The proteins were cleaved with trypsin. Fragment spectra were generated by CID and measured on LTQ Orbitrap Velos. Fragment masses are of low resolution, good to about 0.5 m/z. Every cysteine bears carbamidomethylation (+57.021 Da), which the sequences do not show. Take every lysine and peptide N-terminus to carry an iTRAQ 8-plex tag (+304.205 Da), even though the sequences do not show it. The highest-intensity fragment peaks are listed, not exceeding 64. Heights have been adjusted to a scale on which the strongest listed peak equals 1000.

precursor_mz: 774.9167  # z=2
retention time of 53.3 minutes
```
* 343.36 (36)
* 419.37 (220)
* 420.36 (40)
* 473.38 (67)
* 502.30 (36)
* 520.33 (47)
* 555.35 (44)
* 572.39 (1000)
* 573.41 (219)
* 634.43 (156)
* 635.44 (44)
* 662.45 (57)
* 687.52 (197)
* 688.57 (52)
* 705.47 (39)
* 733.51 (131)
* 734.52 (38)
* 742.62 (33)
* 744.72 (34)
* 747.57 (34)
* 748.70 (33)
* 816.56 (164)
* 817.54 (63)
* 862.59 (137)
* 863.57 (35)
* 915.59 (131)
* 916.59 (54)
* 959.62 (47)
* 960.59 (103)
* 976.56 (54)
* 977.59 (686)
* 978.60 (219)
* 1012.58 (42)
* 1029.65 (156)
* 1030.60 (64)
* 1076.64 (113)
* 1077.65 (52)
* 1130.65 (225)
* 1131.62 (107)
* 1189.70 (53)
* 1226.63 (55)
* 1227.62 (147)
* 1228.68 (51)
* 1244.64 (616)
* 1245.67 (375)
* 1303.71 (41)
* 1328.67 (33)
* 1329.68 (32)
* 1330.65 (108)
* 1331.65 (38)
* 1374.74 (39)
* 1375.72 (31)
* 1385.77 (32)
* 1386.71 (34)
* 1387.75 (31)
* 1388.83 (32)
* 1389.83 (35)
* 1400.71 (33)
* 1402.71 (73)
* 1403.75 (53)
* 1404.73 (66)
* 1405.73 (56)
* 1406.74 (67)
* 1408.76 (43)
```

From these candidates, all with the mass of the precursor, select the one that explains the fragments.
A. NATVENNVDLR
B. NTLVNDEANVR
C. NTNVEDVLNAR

C.

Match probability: 99%
Labelled peaks:
m/z 343.36: y_3-NH3
m/z 419.37: b_1
m/z 420.36: b_1 iso1
m/z 473.38: y_4
m/z 502.30: b_2-H2O
m/z 520.33: b_2
m/z 555.35: y_5-NH3
m/z 572.39: y_5
m/z 573.41: y_5 iso1
m/z 634.43: b_3
m/z 635.44: b_3 iso1
m/z 687.52: y_6
m/z 688.57: y_6 iso1
m/z 705.47: a_4
m/z 733.51: b_4
m/z 734.52: b_4 iso1
m/z 816.56: y_7
m/z 817.54: y_7 iso1
m/z 862.59: b_5
m/z 863.57: b_5 iso1
m/z 915.59: y_8
m/z 916.59: y_8 iso1
m/z 959.62: b_6-H2O
m/z 960.59: b_6-NH3
m/z 977.59: b_6
m/z 978.60: b_6 iso1
m/z 1012.58: y_9-NH3
m/z 1029.65: y_9
m/z 1030.60: y_9 iso1
m/z 1076.64: b_7
m/z 1077.65: b_7 iso1
m/z 1130.65: y_10
m/z 1131.62: y_10 iso1
m/z 1189.70: b_8
m/z 1303.71: b_9
m/z 1374.74: b_10
m/z 1375.72: b_10 iso1